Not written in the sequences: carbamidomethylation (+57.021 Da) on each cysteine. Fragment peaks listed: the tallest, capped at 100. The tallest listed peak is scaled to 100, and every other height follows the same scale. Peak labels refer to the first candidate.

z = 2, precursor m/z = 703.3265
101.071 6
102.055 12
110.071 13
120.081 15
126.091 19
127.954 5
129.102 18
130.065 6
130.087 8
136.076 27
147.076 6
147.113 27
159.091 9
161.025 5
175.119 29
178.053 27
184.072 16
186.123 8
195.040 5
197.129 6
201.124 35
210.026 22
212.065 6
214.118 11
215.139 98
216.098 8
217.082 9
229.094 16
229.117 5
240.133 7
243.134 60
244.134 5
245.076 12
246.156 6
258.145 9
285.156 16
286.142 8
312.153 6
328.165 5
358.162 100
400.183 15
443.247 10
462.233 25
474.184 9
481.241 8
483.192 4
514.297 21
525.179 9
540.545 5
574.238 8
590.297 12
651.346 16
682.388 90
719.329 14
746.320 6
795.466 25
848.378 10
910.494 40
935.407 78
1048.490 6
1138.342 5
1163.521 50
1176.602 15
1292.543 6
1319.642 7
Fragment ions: y1+ 147.113; y3+ 462.233; y4+ 590.297; y5+ 719.329; y6+ 848.378; y7+ 935.407; y8+ 1048.490; y9+ 1163.521; y10+ 1292.543; b2+ 243.134; b3+ 358.162; y1-H2O+ 129.102; y1-NH3+ 130.087; y2-H2O+ 258.145; a2+ 215.139; internal IS 201.124; internal SE 217.082; internal DI 229.117; internal ED 245.076; internal SEEQ 474.184; imm Q 101.071; imm E 102.055; imm W 159.091
Candidate peptides:
* LEDISEEQWEK (99%)
Modified residues: none
Mass error: -1.7 ppm
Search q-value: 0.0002
Precursor neutral mass: 1404.638 Da

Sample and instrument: Digestion protease: trypsin. Analysis was carried out on Orbitrap Fusion. Note that fragments of known charge are reported as if singly charged.